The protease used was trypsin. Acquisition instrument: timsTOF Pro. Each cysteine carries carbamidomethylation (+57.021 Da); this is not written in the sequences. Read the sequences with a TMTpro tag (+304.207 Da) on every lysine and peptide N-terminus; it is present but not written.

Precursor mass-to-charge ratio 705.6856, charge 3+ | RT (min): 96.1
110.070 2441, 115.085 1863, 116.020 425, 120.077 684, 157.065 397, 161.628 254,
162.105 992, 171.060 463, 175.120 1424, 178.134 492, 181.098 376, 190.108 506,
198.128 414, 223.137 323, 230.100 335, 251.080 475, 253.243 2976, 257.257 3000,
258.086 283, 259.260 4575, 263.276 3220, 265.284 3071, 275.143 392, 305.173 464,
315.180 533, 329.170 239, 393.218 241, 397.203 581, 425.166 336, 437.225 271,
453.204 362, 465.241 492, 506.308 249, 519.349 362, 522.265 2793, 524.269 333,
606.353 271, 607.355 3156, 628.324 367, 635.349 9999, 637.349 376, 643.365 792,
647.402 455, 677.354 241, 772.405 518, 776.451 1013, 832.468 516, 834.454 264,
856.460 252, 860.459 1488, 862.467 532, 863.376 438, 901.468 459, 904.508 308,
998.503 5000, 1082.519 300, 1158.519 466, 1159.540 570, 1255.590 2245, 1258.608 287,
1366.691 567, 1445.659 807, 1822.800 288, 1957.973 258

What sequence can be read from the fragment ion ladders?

From precursor m/z 705.6856 and charge 3+, the neutral mass comes to 2114.035 Da.

y-ion ladder, read starting at the C-terminus, from H2O plus a proton (19.018):
y1 175.120: +156.102 = R
y3 393.218: +218.098 = a mass that would fit A + F
y4 506.308: +113.090 = L/I
y5 643.365: +137.057 = H
y6 772.405: +129.040 = E
y8 998.503: +226.098 = a mass that would fit E + P
y9 1158.519: +160.016 = C(+57.02)
y10 1255.590: +97.071 = P
How far from the last y ion to MH+? 859.45 = a gap of unknown composition

The b ladder begins at 1.007 (a proton) and is read from the N-terminus:
b1 465.241: +464.234 = C(+57.02) with the terminal +304.21
b2 522.265: +57.024 = G
b3 635.349: +113.084 = L/I
b5 860.459: +225.110 = a mass that would fit P + Q

From these steps alone: CGL{225.110}PC{226.098}EHL{218.098}R. Any L could be I.

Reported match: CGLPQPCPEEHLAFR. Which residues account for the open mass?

225.110 Da is PQ, whose residues add up to 225.111.
226.098 Da is PE, whose residues add up to 226.095.
218.098 Da is AF, whose residues add up to 218.106.
Its calculated mass is 2114.036 Da, and the precursor gives 2114.035.

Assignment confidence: firm, 99%
Fragment ions: b3+ at 635.349, y8+ at 998.503, a3+ at 607.355, b2+ at 522.265, immonium H at 110.070, y10+ at 1255.590, b5+ at 860.459, y1+ at 175.120, y5+ at 643.365, y6+ at 772.405, a5+ at 832.468, b1+ at 465.241, y9+ at 1158.519, y7+ at 901.468, y4+ at 506.308, y3+ at 393.218